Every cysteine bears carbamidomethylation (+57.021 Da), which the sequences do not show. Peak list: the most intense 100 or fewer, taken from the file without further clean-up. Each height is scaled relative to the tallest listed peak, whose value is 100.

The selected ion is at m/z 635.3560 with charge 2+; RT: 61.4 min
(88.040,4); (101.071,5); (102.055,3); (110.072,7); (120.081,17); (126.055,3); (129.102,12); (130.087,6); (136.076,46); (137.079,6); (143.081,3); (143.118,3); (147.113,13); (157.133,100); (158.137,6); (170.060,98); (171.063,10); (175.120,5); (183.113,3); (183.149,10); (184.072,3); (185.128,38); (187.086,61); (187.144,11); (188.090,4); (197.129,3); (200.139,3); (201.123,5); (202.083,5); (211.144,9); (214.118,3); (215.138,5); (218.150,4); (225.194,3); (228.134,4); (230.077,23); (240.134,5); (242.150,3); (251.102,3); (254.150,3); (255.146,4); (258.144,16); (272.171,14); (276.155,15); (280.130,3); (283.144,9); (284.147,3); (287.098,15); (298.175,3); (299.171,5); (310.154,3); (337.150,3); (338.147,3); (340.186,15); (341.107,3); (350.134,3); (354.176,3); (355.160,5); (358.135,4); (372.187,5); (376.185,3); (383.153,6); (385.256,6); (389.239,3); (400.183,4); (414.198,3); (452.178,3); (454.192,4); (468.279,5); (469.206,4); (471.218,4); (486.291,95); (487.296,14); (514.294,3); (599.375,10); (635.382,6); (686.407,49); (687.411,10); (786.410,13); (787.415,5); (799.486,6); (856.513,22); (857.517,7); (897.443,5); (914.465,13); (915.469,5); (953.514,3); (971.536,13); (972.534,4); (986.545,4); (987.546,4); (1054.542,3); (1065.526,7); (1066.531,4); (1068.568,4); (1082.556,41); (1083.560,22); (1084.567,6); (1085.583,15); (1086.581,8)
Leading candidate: AINDGISLPIEK [0.99]
Modifications: none
Calculated monoisotopic mass: 1268.6976 Da
Mass error: -0.1 ppm
Cleavages seen: 10 of 11
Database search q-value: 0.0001
Measured neutral mass: 1268.697 Da
Residues whose order the peaks leave open: A1-I2
Annotation:
* 88.040 = imm(D)
* 102.055 = imm(E)
* 129.102 = y1-H2O
* 130.087 = y1-NH3
* 147.113 = y1
* 157.133 = a2
* 158.137 = a2 M+1
* 183.113 = internal-IS-H2O
* 183.149 = internal-LP-CO
* 185.128 = b2
* 200.139 = internal-IN-CO
* 201.123 = internal-IS
* 202.083 = internal-ND-CO
* 211.144 = internal-LP
* 228.134 = internal-IN
* 230.077 = internal-ND
* 258.144 = y2-H2O
* 276.155 = y2
* 287.098 = internal-NDG
* 298.175 = internal-SLP
* 299.171 = b3
* 340.186 = internal-PIE
* 389.239 = y3
* 400.183 = internal-INDG
* 414.198 = b4
* 454.192 = b5-NH3
* 468.279 = y4-H2O
* 471.218 = b5
* 486.291 = y4
* 487.296 = y4 M+1
* 599.375 = y5
* 686.407 = y6
* 687.411 = y6 M+1
* 799.486 = y7
* 856.513 = y8
* 857.517 = y8 M+1
* 971.536 = y9
* 972.534 = y9 M+1
* 1085.583 = y10
* 1086.581 = y10 M+1

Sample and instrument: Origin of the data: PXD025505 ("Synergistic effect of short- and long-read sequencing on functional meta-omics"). The peptides result from digestion with trypsin. Mass spectrometer: Q Exactive HF.